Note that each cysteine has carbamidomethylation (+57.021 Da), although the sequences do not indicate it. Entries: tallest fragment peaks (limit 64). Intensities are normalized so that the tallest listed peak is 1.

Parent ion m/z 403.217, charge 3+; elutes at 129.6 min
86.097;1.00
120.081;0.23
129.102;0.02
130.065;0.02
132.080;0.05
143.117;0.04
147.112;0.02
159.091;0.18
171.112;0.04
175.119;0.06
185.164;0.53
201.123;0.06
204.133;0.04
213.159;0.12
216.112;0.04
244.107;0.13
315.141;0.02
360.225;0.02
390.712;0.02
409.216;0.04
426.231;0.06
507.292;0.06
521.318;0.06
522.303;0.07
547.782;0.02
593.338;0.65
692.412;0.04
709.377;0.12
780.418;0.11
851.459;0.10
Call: LGWAAGMAFRK (99%)
Modifications: none; Calculated mass: 1206.6332 Da; Explained intensity: 55%; Bonds covered: 7 of 10; Source protein: Phosphoglucosamine mutase (glmM, Q88DV3); Protein positions: 28-38; Precursor neutral mass: 1206.629 Da
Ions assigned: 86.097 = L/I immonium, 120.081 = F immonium, 129.102 = y1-H2O, 143.117 = a2, 147.112 = y1, 159.091 = W immonium, 171.112 = b2, 216.112 = internal-GW-CO, 244.107 = internal-GW, 390.712 = y7++, 426.231 = y8++, 521.318 = y4, 547.782 = y10++, 709.377 = y6, 780.418 = y7, 851.459 = y8

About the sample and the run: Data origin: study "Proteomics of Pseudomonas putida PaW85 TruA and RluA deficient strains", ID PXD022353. The sample was sourced from Pseudomonas putida KT2440. Conditions of this sample: strain: PaW85 (KT2440 isogenic); material: whole cells; genotype: wild type; medium: M9 glucose + casamino acids; time: mid-log phase. The enzyme used for digestion was trypsin. Acquisition was done on LTQ Orbitrap XL.